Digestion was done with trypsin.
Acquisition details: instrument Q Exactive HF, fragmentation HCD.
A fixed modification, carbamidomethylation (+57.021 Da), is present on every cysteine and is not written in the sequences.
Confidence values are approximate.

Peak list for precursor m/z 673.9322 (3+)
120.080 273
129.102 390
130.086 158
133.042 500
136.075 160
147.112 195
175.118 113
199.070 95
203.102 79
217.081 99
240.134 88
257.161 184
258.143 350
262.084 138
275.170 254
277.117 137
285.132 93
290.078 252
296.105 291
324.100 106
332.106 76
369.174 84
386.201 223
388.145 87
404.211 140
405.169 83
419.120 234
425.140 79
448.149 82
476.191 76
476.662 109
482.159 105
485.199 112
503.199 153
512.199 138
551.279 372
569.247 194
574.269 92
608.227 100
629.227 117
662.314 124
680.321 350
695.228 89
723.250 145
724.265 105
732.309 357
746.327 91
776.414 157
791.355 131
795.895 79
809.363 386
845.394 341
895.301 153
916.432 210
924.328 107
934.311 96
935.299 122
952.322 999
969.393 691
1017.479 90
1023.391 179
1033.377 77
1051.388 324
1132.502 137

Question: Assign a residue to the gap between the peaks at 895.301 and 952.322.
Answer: Gap: 57.021 | Match: glycine (G) | Residue mass: 57.021

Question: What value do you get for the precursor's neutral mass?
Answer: Applying (m/z − 1.00728) × 3 yields 2018.775 Da.

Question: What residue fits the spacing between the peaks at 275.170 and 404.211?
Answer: It works out to 129.041, which fits glutamate (E) (residue mass 129.043).

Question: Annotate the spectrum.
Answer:
* 120.080 = immonium F
* 129.102 = y1-H2O
* 130.086 = y1-NH3
* 133.042 = a1
* 136.075 = immonium Y
* 147.112 = y1
* 257.161 = y2-H2O
* 258.143 = y2-NH3
* 262.084 = internal CE-CO
* 275.170 = y2
* 277.117 = internal EF
* 285.132 = internal FH
* 290.078 = internal CE
* 296.105 = a2
* 324.100 = b2
* 386.201 = y3-H2O
* 404.211 = y3
* 419.120 = internal CEE
* 425.140 = internal HDGD
* 448.149 = b7²⁺
* 476.191 = y7-H2O²⁺
* 476.662 = b8²⁺
* 485.199 = y7²⁺
* 551.279 = y4
* 608.227 = b4
* 662.314 = y5-H2O
* 680.321 = y5
* 723.250 = b5
* 791.355 = y6-H2O
* 809.363 = y6
* 895.301 = b7
* 924.328 = a8
* 934.311 = b8-H2O
* 952.322 = b8
* 969.393 = y7
* 1023.391 = a9
* 1033.377 = b9-H2O
* 1051.388 = b9

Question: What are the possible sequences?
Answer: CYFHDGDGVCEEFEQK [99%]

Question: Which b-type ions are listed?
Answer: b2, b4, b5, b7, b8 and b9.